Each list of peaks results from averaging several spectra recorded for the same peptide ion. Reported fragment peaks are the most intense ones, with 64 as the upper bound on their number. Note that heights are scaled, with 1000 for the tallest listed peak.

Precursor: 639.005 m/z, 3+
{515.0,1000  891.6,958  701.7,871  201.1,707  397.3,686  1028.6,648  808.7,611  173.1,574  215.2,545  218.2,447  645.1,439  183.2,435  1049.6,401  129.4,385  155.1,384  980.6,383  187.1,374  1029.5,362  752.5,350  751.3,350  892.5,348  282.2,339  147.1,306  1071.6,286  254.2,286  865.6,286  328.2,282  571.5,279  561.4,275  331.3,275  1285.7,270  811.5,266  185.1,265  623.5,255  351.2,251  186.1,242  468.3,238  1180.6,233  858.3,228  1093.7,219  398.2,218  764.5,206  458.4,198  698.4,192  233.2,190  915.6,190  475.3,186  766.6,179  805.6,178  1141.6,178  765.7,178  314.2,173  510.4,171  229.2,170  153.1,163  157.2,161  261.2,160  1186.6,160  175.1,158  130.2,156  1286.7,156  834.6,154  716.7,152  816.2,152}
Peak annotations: 147.1 [y1]; 218.2 [y2]; 331.3 [y3]; 561.4 [y5]; 891.6 [y9]; 1028.6 [y10]; 515.0 [y10++]; 1141.6 [y11]; 571.5 [y11++]; 645.1 [y12++]; 701.7 [y13++]; 468.3 [y13+++]; 751.3 [y14++]; 808.7 [y15++]; 858.3 [y16++]; 201.1 [b2]; 282.2 [b3-H2O]; 397.3 [b4-H2O]; 173.1 [a2]; 314.2 [y3-NH3 or b6++]; 398.2 [b4-H2O iso1]; 892.5 [y9 iso1]; 1029.5 [y10 iso1]
Best candidate: EAVDVLFLHGASDMVIAK 99%
PTMs: none | Elemental formula: C86H139N21O26S | Calculated monoisotopic mass: 1913.9921 Da | Intensity explained: 51% | Bond coverage: 12 of 17

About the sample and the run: This sample is of Zea mays origin. Fragmentation used: HCD. MS2 resolution: low (0.5 m/z tolerance).